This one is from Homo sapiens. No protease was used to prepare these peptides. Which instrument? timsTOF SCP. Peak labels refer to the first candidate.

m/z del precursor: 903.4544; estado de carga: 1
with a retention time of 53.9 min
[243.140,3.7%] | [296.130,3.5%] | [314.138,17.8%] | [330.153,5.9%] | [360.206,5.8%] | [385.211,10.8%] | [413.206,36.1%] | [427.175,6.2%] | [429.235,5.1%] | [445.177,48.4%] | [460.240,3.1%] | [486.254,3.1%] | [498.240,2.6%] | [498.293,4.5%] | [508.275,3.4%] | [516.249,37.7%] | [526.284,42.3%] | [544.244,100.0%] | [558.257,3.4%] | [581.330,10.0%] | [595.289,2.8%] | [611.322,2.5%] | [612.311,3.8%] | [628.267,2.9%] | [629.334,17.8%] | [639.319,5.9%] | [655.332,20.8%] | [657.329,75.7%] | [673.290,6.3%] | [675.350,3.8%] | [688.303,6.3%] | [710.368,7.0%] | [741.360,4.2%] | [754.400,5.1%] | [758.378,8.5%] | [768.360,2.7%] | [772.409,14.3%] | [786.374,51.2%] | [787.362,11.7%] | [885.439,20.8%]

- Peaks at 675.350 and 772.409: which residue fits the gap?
  The observed gap, 97.059, agrees with the residue mass of proline (P), 97.053.

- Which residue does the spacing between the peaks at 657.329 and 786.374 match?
  Peak-to-peak difference 129.045; matches glutamate (E), residue mass 129.043.

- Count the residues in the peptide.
  The peptide is 8 residues long.

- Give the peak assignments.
  360.206 -> y3 | 675.350 -> y6 | 772.409 -> y7 | 330.153 -> b3 | 445.177 -> b4 | 544.244 -> b5 | 657.329 -> b6 | 786.374 -> b7 | 754.400 -> y7-H2O | 639.319 -> b6-H2O | 768.360 -> b7-H2O | 516.249 -> a5 | 629.334 -> a6 | 758.378 -> a7 | 885.439 -> prec-H2O | 296.130 -> int(PTD-H2O) | 314.138 -> int(PTD) | 413.206 -> int(PTDV) | 429.235 -> int(TDVL) | 526.284 -> int(PTDVL) | 655.332 -> int(PTDVLE)

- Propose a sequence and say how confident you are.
  * MPTDVLEV: almost certain, 99%